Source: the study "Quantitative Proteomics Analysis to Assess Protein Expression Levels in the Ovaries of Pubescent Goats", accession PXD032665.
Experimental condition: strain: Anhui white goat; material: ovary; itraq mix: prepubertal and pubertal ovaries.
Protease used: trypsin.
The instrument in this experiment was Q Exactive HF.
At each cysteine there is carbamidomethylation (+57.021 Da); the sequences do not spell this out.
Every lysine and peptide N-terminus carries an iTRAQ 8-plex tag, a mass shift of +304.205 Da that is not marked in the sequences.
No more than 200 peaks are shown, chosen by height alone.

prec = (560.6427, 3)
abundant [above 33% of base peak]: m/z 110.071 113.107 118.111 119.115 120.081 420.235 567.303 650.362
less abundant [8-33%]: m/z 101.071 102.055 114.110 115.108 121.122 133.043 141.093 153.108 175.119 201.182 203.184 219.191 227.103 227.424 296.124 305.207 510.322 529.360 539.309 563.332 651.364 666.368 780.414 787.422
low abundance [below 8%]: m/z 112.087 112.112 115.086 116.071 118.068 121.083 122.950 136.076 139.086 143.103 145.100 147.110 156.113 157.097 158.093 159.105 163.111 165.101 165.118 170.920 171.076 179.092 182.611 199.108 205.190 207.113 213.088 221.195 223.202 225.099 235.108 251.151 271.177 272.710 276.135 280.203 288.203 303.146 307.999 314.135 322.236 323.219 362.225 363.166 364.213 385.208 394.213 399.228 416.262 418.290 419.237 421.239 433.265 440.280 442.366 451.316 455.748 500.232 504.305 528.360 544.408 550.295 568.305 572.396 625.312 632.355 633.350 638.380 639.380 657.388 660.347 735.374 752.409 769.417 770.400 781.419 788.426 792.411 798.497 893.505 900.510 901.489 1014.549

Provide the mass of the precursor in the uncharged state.
1678.906 Da, which is the difference m/z − 1.00728 multiplied by 3.

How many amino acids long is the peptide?
11 residues in total.

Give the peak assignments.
[(175.119, "y1"), (288.203, "y2"), (416.262, "y3"), (563.332, "y4"), (650.362, "y5"), (787.422, "y6"), (394.213, "y6++"), (900.510, "y7"), (1014.549, "y8"), (420.235, "b1"), (567.303, "b2"), (666.368, "b3"), (780.414, "b4"), (893.505, "b5"), (158.093, "y1-NH3"), (271.177, "y2-NH3"), (399.228, "y3-NH3"), (632.355, "y5-H2O"), (769.417, "y6-H2O"), (770.400, "y6-NH3"), (385.208, "y6-H2O++"), (550.295, "b7-H2O++"), (539.309, "a2"), (638.380, "a3"), (207.113, "SF-CO internal"), (225.099, "HS internal"), (235.108, "SF internal"), (251.151, "LH internal"), (276.135, "FQ internal"), (363.166, "SFQ internal"), (101.071, "imm. Q"), (110.071, "imm. H"), (112.087, "imm. R-NH3"), (113.107, "tag reporter"), (114.110, "tag reporter"), (115.108, "tag reporter"), (118.111, "tag reporter"), (119.115, "tag reporter"), (121.122, "tag reporter"), (421.239, "b1 isotope"), (568.305, "b2 isotope"), (639.380, "a3 isotope"), (651.364, "y5 isotope"), (781.419, "b4 isotope"), (788.426, "y6 isotope")]

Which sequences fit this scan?
#1 DFVNLHSFQIR, confident

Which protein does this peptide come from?
Vav guanine nucleotide exchange factor 1 (A0A8C2P772), residues 399 to 409 (not unique: other genes encoding it, 6).

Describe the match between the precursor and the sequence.
Calculated m/z 560.6439 implies an error of -2.1 ppm.